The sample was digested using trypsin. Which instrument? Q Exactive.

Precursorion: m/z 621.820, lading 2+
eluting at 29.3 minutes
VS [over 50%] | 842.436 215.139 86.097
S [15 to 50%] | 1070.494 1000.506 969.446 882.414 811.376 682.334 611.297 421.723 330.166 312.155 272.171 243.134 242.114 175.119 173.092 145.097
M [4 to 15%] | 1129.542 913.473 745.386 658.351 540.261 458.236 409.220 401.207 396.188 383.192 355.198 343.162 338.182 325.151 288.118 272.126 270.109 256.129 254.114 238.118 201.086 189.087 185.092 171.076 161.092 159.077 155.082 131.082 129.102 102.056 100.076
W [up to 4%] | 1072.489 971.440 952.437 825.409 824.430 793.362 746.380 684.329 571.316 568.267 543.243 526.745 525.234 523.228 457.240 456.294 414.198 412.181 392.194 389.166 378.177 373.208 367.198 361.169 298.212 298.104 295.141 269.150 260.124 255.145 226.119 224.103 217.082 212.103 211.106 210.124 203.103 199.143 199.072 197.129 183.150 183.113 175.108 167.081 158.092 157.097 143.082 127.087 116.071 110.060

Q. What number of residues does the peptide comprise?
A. Residue count: 12.

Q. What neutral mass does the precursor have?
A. 1241.625 Da, from (m/z − 1.00728) × 2.

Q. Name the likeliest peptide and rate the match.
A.
* LESAPSSIGEPR, 0.99

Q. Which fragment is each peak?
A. 86.097 (imm(L/I)), 102.056 (imm(E)), 131.082 (SA-CO internal), 157.097 (PS-CO internal), 158.092 (y1-NH3), 159.077 (SA internal), 167.081 (PS-H2O internal), 175.119 (y1), 185.092 (PS internal), 189.087 (ES-CO internal), 199.072 (ES-H2O internal), 215.139 (a2), 217.082 (ES internal), 238.118 (SAP-H2O internal), 243.134 (b2), 254.114 (PSS-H2O internal), 255.145 (y2-NH3), 256.129 (SAP internal), 270.109 (ESA-H2O internal), 272.126 (PSS internal), 272.171 (y2), 288.118 (ESA internal), 312.155 (b3-H2O), 330.166 (b3), 343.162 (SAPS internal), 373.208 (a4), 383.192 (b4-H2O), 401.207 (b4), 421.723 (y8(2+)), 457.240 (y9(2+)), 458.236 (y4), 571.316 (y5), 658.351 (y6), 745.386 (y7), 825.409 (y8-NH3), 842.436 (b9), 913.473 (y9), 1000.506 (y10), 1129.542 (y11)
Likely co-fragmented peptide: ATTSAEAAMAYR (2+), giving 173.092 (b2), 338.182 (y2), 361.169 (b4), 409.220 (y3), 540.261 (y4), 611.297 (y5), 682.334 (y6), 811.376 (y7), 882.414 (y8), 969.446 (y9), 1070.494 (y10)